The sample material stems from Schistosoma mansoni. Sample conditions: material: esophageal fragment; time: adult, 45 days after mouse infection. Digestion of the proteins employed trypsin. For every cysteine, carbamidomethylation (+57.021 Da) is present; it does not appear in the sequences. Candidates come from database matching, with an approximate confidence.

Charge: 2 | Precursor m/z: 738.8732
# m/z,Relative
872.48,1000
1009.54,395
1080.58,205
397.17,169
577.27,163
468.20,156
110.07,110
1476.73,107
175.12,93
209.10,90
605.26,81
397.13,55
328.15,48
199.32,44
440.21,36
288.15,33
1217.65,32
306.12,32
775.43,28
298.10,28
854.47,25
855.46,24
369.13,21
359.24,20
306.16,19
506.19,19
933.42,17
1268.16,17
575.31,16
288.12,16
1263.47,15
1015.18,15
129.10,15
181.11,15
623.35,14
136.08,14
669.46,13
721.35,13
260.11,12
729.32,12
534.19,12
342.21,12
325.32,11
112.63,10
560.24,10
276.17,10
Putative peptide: VCHAHPTVSEALR - very strong
Modifications: only the fixed ones; Calculated mass: 1475.7303 Da; Mass error: +1.0 ppm; Share of listed intensity explained: 88%; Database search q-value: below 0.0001; Protein match: Dihydrolipoyl dehydrogenase (G4VCN8); Protein positions: 470-482; Protein's organism: Schistosoma mansoni; Neutral mass: 1475.732 Da; Order not fixed by the main ion series: V1-C2, T7-V8, S9-E10, A11-L12
Identified fragments: {"immonium H": 110.07, "y1": 175.12, "int HA-CO": 181.11, "int HA": 209.10, "b2": 260.11, "int SEA": 288.12, "int CH": 298.10, "int AHP": 306.16, "y3-NH3": 342.21, "y3": 359.24, "int CHA": 369.13, "b3": 397.17, "a4": 440.21, "b4": 468.20, "int CHAH": 506.19, "y5": 575.31, "a5": 577.27, "b5": 605.26, "y7": 775.43, "y8-H2O": 854.47, "y8-NH3": 855.46, "y8": 872.48, "y9": 1009.54, "y10": 1080.58, "y11": 1217.65, "prec": 1476.73}